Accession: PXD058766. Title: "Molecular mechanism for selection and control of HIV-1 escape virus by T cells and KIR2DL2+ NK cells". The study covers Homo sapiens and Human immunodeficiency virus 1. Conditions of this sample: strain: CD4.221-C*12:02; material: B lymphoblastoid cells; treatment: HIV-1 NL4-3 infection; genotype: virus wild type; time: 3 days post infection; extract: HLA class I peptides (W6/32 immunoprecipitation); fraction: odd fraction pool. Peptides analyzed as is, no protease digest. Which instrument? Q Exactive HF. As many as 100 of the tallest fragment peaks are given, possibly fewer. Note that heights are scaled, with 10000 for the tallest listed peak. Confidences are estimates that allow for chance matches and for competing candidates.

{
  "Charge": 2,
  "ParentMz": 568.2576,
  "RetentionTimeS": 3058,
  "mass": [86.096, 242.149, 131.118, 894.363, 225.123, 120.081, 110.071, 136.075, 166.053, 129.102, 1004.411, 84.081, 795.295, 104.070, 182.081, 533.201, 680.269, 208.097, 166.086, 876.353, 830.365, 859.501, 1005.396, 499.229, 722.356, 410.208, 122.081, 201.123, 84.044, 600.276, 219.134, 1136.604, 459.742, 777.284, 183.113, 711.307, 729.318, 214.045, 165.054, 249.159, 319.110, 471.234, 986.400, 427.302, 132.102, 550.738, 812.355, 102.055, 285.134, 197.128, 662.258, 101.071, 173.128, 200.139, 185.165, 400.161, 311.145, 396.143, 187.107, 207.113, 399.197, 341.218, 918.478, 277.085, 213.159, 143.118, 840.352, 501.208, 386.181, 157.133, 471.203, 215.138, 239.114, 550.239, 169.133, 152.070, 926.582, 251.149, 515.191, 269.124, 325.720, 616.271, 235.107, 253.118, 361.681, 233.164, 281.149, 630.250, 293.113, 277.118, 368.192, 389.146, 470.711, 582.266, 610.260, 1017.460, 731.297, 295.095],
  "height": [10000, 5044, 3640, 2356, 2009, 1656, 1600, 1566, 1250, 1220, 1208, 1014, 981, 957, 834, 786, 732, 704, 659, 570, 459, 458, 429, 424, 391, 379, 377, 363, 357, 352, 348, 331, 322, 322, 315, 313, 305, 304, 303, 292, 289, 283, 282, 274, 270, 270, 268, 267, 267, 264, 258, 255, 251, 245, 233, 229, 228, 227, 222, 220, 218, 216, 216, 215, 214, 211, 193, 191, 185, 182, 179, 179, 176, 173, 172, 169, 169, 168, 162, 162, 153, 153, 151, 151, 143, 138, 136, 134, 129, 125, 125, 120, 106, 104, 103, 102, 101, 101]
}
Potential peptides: {"LQVDFHTEM[Oxidation]": 0.99}
Molecular formula: C49H74N12O17S
Intensity explained: 59%
Bond coverage: 7 of 8
Protein: Galectin-10 (CLC, Q05315)
Taxon: Homo sapiens
Observed mass: 1134.501 Da
Fragment annotation:
E-H2O immonium	84.044
L/I immonium	86.096
Q immonium	101.071
E immonium	102.055
H immonium	110.071
F immonium	120.081
y1+	166.053
b2-NH3+	225.123
HT internal	239.114
b2+	242.149
y2-H2O+	277.085
FH internal	285.134
y2+	295.095
b3+	341.218
b6-H2O++	361.681
FHT internal	386.181
y6-H2O++	389.146
y3+	396.143
DFH internal	400.161
VDFH internal	499.229
DFHT internal	501.208
y4-H2O+	515.191
y4+	533.201
y5-CH4SO+	616.271
y5-H2O+	662.258
y5+	680.269
b6-H2O+	722.356
y6-CH4SO+	731.297
y6-H2O+	777.284
y6+	795.295
y7-CH4SO+	830.365
y7-H2O+	876.353
y7+	894.363
y8-H2O+	1004.411
y8-NH3+	1005.396